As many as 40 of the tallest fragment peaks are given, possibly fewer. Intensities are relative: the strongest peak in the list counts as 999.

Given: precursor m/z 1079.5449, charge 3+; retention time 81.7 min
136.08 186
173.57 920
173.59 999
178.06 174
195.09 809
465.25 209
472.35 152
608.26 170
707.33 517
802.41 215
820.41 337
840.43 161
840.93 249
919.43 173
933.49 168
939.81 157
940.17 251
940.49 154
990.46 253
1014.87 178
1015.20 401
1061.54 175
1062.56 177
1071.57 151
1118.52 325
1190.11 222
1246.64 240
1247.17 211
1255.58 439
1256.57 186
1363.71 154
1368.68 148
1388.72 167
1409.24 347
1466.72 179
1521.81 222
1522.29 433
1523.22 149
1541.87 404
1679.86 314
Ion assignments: 195.09 b_2 | 840.43 y_14++ | 840.93 y_14++ 13C | 919.43 y_7 | 990.46 y_8 | 1014.87 y_26+++ | 1015.20 y_26+++ 13C | 1118.52 y_9 | 1255.58 y_10 | 1368.68 y_11 | 1521.81 y_26++ | 1523.22 b_27-NH3++ | 1679.86 y_14
Ranked matches:
1) GHPEPLDLHLGMFLPTLLHQATEEQQER [60%]
2) something else [40%]

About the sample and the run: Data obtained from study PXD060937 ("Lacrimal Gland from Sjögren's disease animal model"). Taxon: Mus musculus. Experimental condition: material: lacrimal gland; strain: NOR/LtJ (NOD-derived); health: Sjögren's disease model (dry eye); time: 38 weeks of age; extract: urea lysate, S-Trap tryptic digest. enzyme=trypsin. Setup: Orbitrap Fusion ETD, HCD.